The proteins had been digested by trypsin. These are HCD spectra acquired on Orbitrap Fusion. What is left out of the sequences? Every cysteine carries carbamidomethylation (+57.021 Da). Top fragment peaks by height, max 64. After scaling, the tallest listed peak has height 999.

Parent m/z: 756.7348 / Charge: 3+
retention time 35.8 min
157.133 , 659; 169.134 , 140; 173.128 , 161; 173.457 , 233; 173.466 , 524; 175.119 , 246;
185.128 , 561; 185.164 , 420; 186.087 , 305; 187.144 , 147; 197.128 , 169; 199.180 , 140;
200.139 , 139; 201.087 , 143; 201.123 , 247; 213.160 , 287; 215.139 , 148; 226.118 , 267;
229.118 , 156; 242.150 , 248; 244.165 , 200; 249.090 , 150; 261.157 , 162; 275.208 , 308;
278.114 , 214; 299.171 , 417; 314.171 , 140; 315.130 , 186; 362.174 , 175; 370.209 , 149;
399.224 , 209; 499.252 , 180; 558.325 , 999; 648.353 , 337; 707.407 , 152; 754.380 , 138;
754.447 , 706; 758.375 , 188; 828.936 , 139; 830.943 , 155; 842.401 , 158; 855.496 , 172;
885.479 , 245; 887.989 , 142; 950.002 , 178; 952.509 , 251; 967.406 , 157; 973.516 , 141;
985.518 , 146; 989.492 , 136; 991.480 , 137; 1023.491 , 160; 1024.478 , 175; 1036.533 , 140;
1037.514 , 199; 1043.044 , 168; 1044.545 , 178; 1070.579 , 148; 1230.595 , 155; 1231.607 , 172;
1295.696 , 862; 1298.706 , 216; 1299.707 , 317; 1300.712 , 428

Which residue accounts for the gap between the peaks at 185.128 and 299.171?
The step is 114.043; asparagine (N) has residue mass 114.043 and matches it.

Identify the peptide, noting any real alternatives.
- LANAELTM[Oxidation]IPQNTTPVPADKK | 0.99

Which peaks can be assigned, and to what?
558.33 → y5
1295.70 → y12
754.45 → y7
157.13 → a2
185.13 → b2
299.17 → b3
648.35 → y12^2
275.21 → y2
186.09 → int AN
226.12 → int PQ
885.48 → y16^2
399.22 → int TTPV
315.13 → int NAE
499.25 → b5
950.00 → y17^2
362.17 → int LTM[Oxidation]
855.50 → y8
197.13 → int PV
842.40 → b8-18
249.09 → int TM[Oxidation]
370.21 → b4
215.14 → int LT
1070.58 → y10
187.14 → int LT-28
985.52 → y18^2
201.09 → int AE
169.13 → int PV-28
314.17 → int AEL
828.94 → y15^2

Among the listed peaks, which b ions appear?
b2, b3, b4 and b5.

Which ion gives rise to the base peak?
m/z 558.325, ion y5, the last 5 residues (PADKK), charge 1+.

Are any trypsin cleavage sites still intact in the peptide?
The missed-cleavage count is 1, with no cut after K20.